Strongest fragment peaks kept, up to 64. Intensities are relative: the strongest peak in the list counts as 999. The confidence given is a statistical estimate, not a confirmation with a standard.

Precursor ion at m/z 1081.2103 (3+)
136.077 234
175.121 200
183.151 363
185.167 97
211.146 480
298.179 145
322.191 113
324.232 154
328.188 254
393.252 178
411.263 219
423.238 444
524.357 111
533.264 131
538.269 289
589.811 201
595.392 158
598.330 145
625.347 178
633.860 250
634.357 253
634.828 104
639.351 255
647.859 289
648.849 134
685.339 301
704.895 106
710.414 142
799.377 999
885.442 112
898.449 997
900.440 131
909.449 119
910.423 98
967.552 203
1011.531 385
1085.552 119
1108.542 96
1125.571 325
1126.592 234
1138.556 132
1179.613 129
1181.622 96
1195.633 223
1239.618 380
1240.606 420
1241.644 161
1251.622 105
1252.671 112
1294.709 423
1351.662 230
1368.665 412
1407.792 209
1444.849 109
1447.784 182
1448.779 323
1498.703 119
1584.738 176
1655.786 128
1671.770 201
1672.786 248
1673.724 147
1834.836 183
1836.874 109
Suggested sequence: LPLSLADKENNVIYSSEENNLVNFDTFR
Match confidence: very high
PTMs: none
Precursor mass error: +4.7 ppm
Cleavages seen: 22 of 27
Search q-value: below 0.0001
Protein match: Glycerol-3-phosphate dehydrogenase, mitochondrial (GUT2, P32191)
Species: Saccharomyces cerevisiae
Fragment ions:
* 136.077 = Imm-Y
* 175.121 = y1
* 183.151 = a2
* 211.146 = b2
* 298.179 = PLS internal
* 322.191 = y2
* 324.232 = b3
* 393.252 = b4-H2O
* 411.263 = b4
* 423.238 = y3
* 538.269 = y4
* 589.811 = b11-NH3++
* 595.392 = b6
* 598.330 = b11++
* 639.351 = b12-NH3++
* 647.859 = b12++
* 685.339 = y5
* 710.414 = b7
* 799.377 = y6
* 898.449 = y7
* 967.552 = b9
* 1011.531 = y8
* 1108.542 = y9-NH3
* 1125.571 = y9
* 1195.633 = b11
* 1239.618 = y10
* 1294.709 = b12
* 1368.665 = y11
* 1407.792 = b13
* 1584.738 = y13
* 1671.770 = y14
* 1672.786 = y14 13C
* 1834.836 = y15

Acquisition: organism=Saccharomyces cerevisiae. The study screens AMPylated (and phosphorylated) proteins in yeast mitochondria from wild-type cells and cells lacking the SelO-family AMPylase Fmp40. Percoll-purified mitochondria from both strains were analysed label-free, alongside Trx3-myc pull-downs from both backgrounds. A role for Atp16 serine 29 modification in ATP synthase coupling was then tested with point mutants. Sample conditions: material: mitochondria; genotype: fmp40 deletion; method: Orbitrap Exploris 480, DDA positive mode. Cleavage enzyme: trypsin. Fragmented using HCD.